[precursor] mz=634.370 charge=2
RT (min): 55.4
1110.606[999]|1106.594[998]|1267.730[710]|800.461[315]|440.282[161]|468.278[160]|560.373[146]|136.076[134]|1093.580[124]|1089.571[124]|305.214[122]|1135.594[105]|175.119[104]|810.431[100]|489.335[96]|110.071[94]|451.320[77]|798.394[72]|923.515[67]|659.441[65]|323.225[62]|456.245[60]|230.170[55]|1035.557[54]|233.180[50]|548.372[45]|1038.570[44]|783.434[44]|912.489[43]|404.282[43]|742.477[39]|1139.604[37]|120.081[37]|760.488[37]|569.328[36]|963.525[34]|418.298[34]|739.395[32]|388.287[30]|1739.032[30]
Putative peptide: (+304.21)-YPSSALLGR (firm)
Monoisotopic mass: 1266.7257 Da | Explained intensity: 35% | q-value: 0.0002 | From protein: Reticulon-3 (Rtn3, Q6RJR6) | Location: 271-279 | Order taken from the database: P2-S4, L7-G8
Annotated peaks: 1267.730 = prec | 800.461 = y8 | 440.282 = a1 | 468.278 = b1 | 136.076 = immonium Y | 305.214 = intact tag | 175.119 = y1 | 810.431 = b5 | 923.515 = b6 | 783.434 = y8-NH3 | 739.395 = b4

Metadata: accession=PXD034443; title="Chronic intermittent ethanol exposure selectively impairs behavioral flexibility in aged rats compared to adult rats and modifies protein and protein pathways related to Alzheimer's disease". The analysed material came from Rattus norvegicus. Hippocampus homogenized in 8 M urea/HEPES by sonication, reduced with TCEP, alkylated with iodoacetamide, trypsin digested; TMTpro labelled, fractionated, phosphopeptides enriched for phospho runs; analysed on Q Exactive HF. Proteins were digested with trypsin. The mass spectrometer used for acquisition was Q Exactive HF.